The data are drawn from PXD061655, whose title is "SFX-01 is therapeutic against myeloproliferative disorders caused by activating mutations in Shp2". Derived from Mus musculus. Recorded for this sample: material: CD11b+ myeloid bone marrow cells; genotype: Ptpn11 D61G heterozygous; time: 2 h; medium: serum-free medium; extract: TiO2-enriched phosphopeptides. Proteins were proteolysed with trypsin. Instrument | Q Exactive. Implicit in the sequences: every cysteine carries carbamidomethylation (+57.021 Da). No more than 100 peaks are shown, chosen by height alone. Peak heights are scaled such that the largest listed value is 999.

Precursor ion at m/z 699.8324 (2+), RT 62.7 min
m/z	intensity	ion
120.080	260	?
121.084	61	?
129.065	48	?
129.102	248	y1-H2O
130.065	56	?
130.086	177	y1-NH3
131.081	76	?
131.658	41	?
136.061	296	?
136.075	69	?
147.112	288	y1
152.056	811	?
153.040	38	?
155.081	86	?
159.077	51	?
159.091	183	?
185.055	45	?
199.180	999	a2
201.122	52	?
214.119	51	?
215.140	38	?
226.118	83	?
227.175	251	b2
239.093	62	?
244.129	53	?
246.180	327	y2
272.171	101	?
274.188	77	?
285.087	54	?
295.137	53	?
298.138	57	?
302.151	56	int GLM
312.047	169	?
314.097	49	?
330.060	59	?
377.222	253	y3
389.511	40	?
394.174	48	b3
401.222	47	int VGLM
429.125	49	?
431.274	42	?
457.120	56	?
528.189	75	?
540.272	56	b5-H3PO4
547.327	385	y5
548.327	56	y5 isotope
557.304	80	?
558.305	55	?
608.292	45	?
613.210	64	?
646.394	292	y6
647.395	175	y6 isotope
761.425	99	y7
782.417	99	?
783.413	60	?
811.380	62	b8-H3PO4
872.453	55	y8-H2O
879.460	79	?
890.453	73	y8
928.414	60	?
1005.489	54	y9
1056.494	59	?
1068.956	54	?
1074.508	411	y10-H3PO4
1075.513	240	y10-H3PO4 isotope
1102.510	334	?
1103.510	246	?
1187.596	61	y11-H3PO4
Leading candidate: LLS(ph)DEDVGLMVK
Probability: 99%
Mods: phosphorylation on S3
Chemical formula: C57H100N13O23PS
Theoretical neutral mass: 1397.6513 Da
Protein's organism: Mus musculus
Neutral mass: 1397.650 Da